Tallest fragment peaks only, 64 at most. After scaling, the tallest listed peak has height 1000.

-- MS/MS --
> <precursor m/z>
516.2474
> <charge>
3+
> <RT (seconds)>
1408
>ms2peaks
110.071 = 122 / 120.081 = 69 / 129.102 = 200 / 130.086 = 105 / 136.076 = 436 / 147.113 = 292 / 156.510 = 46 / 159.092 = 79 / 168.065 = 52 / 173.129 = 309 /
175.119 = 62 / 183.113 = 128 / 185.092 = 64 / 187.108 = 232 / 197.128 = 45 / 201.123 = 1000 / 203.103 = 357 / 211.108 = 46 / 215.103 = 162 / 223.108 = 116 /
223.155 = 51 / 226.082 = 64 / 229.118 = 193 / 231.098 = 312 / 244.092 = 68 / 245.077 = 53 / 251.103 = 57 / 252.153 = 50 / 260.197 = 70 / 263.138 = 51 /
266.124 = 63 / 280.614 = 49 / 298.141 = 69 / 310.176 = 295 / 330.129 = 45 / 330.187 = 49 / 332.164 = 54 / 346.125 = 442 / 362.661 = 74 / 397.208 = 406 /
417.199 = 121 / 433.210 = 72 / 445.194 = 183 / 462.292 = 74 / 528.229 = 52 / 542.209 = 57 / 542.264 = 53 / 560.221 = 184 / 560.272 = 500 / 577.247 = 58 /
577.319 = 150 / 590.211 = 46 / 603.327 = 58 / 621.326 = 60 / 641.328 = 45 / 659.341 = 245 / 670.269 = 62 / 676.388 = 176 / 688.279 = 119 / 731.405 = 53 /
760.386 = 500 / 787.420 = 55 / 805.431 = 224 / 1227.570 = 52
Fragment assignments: [(147.113, "y1 +K"), (310.176, "y2 +Y"), (397.208, "y3 +S"), (560.272, "y4 +Y"), (659.341, "y5 +V"), (760.386, "y6 +T"), (231.098, "b2 +TE"), (346.125, "b3 +D"), (445.194, "b4 +V"), (560.221, "b5 +D"), (688.279, "b6 +Q"), (129.102, "y1-H2O"), (130.086, "y1-NH3"), (542.264, "y4-H2O"), (641.328, "y5-H2O"), (542.209, "b5-H2O"), (670.269, "b6-H2O"), (203.103, "a2"), (417.199, "a4"), (173.129, "int VT-CO"), (183.113, "int VT-H2O"), (187.108, "int DV-CO"), (201.123, "int VT"), (215.103, "int DV"), (223.108, "int YS-CO"), (244.092, "int DQ"), (245.077, "int ED"), (251.103, "int YS"), (263.138, "int VY"), (330.129, "int DVD"), (136.076, "Imm-Y")]
Likeliest peptide: TEDVDQVTVYSYK
Estimated confidence: 99%
Modifications: none
Elemental formula: C68H103N15O26
Mass error: +0.3 ppm
Explained intensity: 74%
Backbone bonds with an ion: 11 of 12
Neutral mass: 1545.720 Da
Order taken from the database: T1-E2

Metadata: For digestion, trypsin was used. The mass spectrometer was Q Exactive.